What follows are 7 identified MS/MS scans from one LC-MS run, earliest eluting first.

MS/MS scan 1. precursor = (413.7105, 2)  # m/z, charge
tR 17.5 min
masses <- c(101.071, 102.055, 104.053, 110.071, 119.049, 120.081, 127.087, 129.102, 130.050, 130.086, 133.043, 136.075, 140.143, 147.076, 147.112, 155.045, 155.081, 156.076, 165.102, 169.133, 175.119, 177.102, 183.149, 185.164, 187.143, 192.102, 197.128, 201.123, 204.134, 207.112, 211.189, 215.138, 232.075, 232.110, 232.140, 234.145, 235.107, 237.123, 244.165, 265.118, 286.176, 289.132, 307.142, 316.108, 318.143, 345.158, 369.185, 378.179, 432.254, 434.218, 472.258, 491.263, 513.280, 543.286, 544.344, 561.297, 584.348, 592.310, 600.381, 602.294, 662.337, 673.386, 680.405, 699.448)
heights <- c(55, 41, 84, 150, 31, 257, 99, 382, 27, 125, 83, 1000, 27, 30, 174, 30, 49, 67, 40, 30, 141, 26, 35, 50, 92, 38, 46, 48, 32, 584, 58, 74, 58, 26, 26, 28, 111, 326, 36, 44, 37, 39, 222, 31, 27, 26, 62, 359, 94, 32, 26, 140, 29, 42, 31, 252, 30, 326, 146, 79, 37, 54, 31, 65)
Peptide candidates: {"AYTIAC(cam)K": "99%"}
PTMs: carbamidomethylation on C6
Theoretical neutral mass: 825.4055 Da
Bond coverage: 5 of 6
Peak assignments: 136.075 [Y immonium]; 207.112 [a2+]; 129.102 [y1-H2O+]; 378.179 [y3+]; 237.123 [int YT-CO]; 592.310 [y5+]; 307.142 [y2+]; 147.112 [y1+]; 491.263 [y4+]; 130.086 [y1-NH3+]; 235.107 [b2+]; 187.143 [int TI-CO]; 133.043 [C(cam) immonium]; 215.138 [int TI]; 369.185 [y6-H2O++]; 232.075 [int AC(cam)]; 197.128 [int TI-H2O]; 265.118 [int YT]; 289.132 [y2-H2O+]; 286.176 [int TIA]; 318.143 [b3-H2O+]; 345.158 [int IAC(cam)]

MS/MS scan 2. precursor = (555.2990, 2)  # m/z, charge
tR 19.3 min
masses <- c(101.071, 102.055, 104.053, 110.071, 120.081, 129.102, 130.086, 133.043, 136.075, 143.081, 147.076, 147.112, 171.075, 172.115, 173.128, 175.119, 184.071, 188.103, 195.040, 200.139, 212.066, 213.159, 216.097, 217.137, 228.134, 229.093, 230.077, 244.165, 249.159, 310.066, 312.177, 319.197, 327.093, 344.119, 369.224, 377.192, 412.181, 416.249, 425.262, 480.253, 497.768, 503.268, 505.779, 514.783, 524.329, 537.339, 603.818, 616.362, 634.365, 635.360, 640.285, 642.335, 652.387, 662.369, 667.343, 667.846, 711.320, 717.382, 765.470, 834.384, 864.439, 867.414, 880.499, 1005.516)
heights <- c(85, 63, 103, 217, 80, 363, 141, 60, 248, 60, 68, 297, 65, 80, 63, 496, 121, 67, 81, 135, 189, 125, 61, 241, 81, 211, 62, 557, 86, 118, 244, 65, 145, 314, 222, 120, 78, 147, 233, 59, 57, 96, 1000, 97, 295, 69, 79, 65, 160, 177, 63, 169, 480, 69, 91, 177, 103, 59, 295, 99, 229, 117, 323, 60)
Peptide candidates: {"NLEHSIPTAK": "90%"}
PTMs: none
Theoretical neutral mass: 1108.5877 Da
Bond coverage: 5 of 9
Peak assignments: 129.102 [y1-H2O+]; 147.112 [y1+]; 110.071 [H immonium]; 416.249 [y4+]; 130.086 [y1-NH3+]; 200.139 [a2+]; 228.134 [b2+]; 616.362 [y6+]; 319.197 [y3+]; 102.055 [E immonium]

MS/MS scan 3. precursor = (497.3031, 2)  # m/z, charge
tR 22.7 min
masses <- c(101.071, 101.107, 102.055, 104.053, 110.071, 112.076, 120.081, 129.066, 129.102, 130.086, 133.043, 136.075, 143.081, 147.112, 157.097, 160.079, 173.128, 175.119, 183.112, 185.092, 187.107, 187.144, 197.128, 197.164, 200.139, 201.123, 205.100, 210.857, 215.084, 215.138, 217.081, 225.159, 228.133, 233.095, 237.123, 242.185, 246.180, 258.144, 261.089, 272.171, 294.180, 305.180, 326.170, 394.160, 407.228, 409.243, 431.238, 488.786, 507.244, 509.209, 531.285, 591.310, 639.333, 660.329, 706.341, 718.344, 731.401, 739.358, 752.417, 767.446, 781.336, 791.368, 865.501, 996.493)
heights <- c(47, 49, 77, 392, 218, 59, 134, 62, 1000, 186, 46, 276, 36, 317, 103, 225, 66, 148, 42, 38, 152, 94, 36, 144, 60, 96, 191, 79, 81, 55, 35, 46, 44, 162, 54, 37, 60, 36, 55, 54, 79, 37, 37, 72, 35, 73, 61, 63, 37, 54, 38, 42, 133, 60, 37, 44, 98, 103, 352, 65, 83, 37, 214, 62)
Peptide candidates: {"KIITEYVK": "99%"}
PTMs: none
Theoretical neutral mass: 992.5906 Da
Bond coverage: 6 of 7
Peak assignments: 129.102 [y1-H2O+]; 752.417 [y6+]; 147.112 [y1+]; 136.075 [Y immonium]; 865.501 [y7+]; 130.086 [y1-NH3+]; 639.333 [y5+]; 731.401 [b6-NH3+]; 102.055 [E immonium]; 409.243 [y3+]; 394.160 [int TEY]; 488.786 [p-NH3++]; 246.180 [y2+]; 101.107 [a1+]; 225.159 [b2-NH3+]; 242.185 [b2+]; 507.244 [int ITEY]

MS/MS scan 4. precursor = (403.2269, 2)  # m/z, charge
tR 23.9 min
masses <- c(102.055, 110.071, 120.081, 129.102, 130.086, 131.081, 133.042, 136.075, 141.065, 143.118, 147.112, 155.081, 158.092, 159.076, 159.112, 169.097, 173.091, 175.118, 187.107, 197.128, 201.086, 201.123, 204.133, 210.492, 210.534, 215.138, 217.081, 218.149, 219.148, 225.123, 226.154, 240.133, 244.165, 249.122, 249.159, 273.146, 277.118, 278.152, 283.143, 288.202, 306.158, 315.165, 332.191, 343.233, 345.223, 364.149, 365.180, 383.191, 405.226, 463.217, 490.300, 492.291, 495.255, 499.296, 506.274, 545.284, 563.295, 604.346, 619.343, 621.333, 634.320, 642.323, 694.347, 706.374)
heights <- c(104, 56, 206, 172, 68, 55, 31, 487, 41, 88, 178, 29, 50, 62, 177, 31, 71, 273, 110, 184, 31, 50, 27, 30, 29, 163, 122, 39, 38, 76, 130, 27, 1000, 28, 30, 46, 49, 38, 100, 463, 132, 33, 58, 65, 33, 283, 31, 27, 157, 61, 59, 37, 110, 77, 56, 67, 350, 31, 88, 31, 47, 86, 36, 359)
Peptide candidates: {"VSEFVPK": "99%"}
PTMs: none
Theoretical neutral mass: 804.4382 Da
Bond coverage: 6 of 6
Peak assignments: 244.165 [y2+]; 706.374 [y6+]; 364.149 [int SEF]; 120.081 [F immonium]; 147.112 [y1+]; 159.112 [a2+]; 129.102 [y1-H2O+]; 226.154 [y2-H2O+]; 187.107 [b2+]; 102.055 [E immonium]; 619.343 [y5+]; 130.086 [y1-NH3+]; 343.233 [y3+]; 463.217 [b4+]; 490.300 [y4+]; 169.097 [b2-H2O+]

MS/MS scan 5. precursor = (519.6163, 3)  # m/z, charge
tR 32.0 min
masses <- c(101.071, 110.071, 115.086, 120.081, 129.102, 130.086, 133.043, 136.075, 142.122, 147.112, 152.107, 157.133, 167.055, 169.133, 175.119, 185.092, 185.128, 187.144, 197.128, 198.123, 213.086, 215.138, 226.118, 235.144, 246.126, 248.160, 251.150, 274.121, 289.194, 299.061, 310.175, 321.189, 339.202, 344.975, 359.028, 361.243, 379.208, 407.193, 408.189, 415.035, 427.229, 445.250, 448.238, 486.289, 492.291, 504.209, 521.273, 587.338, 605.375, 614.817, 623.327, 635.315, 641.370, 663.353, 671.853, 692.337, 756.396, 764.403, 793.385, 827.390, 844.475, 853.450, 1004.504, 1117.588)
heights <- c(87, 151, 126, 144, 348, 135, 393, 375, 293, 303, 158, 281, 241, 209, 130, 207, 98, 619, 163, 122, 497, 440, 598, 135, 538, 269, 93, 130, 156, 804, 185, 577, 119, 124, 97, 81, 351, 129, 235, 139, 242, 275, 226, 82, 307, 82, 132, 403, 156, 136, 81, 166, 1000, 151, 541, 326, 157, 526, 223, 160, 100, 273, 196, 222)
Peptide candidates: {"LTPQIC(cam)KEPELTK": "99%"}
PTMs: carbamidomethylation on C6
Theoretical neutral mass: 1555.8280 Da
Bond coverage: 9 of 12
Peak assignments: 187.144 [a2+]; 671.853 [y11++]; 215.138 [b2+]; 587.338 [y5+]; 133.043 [C(cam) immonium]; 129.102 [y1-H2O+]; 147.112 [y1+]; 248.160 [y2+]; 448.238 [y11+++]; 1117.588 [y9+]; 1004.504 [y8+]; 197.128 [b2-H2O+]; 614.817 [y10-NH3++]; 130.086 [y1-NH3+]; 339.202 [int PQI]; 844.475 [y7+]; 101.071 [Q immonium]; 623.327 [y10++]; 361.243 [y3+]
Further peaks fit a co-eluting peptide: IQHILC(cam)TGNLC(cam)TK [z=3] - 379.208 [b3+]; 408.189 [y3+]; 492.291 [b4+]; 521.273 [y4+]; 605.375 [b5+]; 635.315 [y5+]; 692.337 [y6+]; 793.385 [y7+]

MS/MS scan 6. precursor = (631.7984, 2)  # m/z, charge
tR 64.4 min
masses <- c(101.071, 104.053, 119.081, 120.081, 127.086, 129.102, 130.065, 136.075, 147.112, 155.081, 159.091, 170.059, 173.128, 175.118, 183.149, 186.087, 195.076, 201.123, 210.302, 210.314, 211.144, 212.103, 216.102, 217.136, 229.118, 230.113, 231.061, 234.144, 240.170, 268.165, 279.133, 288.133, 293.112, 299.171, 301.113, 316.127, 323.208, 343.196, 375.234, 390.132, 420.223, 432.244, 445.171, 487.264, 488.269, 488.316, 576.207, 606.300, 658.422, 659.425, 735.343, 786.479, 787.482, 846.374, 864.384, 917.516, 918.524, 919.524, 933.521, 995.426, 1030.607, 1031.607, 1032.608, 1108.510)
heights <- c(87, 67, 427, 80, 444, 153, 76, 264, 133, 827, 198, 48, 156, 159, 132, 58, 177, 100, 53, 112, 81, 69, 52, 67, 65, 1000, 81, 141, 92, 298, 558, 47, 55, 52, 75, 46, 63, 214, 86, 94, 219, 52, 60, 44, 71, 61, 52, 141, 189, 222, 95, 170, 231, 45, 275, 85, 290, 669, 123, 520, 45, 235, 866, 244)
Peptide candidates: {"GPLMEEWWSK": "99%"}
PTMs: none
Theoretical neutral mass: 1261.5801 Da
Bond coverage: 8 of 9
Peak assignments: 155.081 [b2+]; 995.426 [y7+]; 127.086 [a2+]; 268.165 [b3+]; 864.384 [y6+]; 1108.510 [y8+]; 420.223 [y3+]; 159.091 [W immonium]; 129.102 [y1-H2O+]; 234.144 [y2+]; 606.300 [y4+]; 147.112 [y1+]; 735.343 [y5+]; 390.132 [int MEE]; 240.170 [a3+]; 104.053 [M immonium]; 445.171 [int EEW]; 576.207 [int MEEW]; 846.374 [y6-H2O+]
Further peaks fit a co-eluting peptide: TQIMQGLLSIR [z=2] - 175.118 [y1+]; 230.113 [b2+]; 343.196 [b3+]; 375.234 [y3+]; 488.316 [y4+]; 658.422 [y6+]; 786.479 [y7+]; 917.516 [y8+]; 1030.607 [y9+]

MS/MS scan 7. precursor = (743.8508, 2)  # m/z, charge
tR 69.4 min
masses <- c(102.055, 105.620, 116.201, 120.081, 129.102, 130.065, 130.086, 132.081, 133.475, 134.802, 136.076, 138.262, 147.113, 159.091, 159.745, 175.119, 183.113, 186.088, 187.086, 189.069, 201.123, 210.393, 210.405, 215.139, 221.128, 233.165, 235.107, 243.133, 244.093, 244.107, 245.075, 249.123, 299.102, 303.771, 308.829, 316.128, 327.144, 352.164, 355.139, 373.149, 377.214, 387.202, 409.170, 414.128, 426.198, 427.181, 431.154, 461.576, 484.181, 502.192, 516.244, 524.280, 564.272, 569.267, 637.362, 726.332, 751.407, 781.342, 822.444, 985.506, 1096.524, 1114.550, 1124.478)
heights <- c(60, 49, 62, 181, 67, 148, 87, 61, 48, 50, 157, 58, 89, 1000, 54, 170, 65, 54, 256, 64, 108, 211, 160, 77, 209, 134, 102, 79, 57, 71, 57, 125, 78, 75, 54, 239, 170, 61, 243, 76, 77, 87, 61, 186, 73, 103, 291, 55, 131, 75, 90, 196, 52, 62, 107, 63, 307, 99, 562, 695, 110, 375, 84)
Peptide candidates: {"EGWEYANLFTTR": "99%"}
PTMs: none
Theoretical neutral mass: 1485.6888 Da
Bond coverage: 8 of 11
Peak assignments: 159.091 [W immonium]; 985.506 [y8+]; 822.444 [y7+]; 1114.550 [y9+]; 751.407 [y6+]; 355.139 [b3-H2O+]; 316.128 [int WE]; 221.128 [int FT-CO]; 524.280 [y4+]; 120.081 [F immonium]; 175.119 [y1+]; 136.076 [Y immonium]; 484.181 [b4-H2O+]; 249.123 [int FT]; 637.362 [y5+]; 235.107 [int YA]; 377.214 [y3+]; 373.149 [b3+]; 502.192 [b4+]; 244.107 [int GW]; 102.055 [a1+]; 186.088 [int AN]

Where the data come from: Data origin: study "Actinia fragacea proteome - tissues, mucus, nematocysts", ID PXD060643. This sample is of Actinia fragacea origin. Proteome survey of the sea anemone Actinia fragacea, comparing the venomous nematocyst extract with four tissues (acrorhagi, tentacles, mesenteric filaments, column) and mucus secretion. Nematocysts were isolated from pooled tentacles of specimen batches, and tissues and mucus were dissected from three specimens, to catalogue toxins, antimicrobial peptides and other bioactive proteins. The sample: material: nematocysts; extract: SDT buffer protein extract, trypsin digest. The digesting enzyme was trypsin. The mass spectrometer was Q Exactive HF.